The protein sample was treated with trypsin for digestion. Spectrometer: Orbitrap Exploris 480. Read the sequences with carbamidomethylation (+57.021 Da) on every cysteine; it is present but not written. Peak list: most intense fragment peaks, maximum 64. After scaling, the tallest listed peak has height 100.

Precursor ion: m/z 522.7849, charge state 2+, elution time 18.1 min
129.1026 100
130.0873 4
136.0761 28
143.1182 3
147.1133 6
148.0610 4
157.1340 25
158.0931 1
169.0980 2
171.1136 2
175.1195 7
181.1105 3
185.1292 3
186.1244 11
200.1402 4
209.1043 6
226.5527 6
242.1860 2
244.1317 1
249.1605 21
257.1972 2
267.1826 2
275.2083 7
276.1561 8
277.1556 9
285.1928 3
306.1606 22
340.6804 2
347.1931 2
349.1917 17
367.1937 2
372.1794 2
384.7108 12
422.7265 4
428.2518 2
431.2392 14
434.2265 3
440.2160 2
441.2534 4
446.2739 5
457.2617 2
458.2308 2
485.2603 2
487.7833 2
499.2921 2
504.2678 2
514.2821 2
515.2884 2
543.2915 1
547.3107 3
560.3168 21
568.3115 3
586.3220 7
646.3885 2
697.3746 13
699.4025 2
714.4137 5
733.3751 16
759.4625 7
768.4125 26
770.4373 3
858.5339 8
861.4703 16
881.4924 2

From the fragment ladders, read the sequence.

The precursor is at m/z 522.7849, its charge is 2+, and its neutral mass is 1043.555 Da.

Reading from the C-terminal end, the y series starts at water plus a proton (19.018):
y1 175.1195: +156.1017 = R
y(n) 446.2739: +271.1544 = a gap of unknown composition
y(n) 560.3168: +114.0429 = N
y(n) 697.3746: +137.0578 = H
y(n) 768.4125: +71.0379 = A
y(n) 881.4924: +113.0799 = L/I
Beyond the last y ion, up to the whole peptide (MH+): 163.07 = Y

Sequence with mass gaps: YLAHN[271.1544 Da]R. Mass does not tell L from I, so L stands for either.

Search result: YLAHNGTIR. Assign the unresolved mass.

271.1544 = GTI (calculated 271.153)
Its calculated mass is 1043.551 Da, and the precursor gives 1043.555.

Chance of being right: 99%
Ions assigned:
- 136.0761: imm. Y
- 768.4125: y7
- 249.1605: a2
- 560.3168: y5
- 349.1917: y6^2
- 697.3746: y6
- 384.7108: y7^2
- 277.1556: b2
- 175.1195: y1
- 446.2739: y4
- 441.2534: y8^2
- 340.6804: y6-NH3^2
- 881.4924: y8
- 543.2915: y5-NH3
- 158.0931: y1-NH3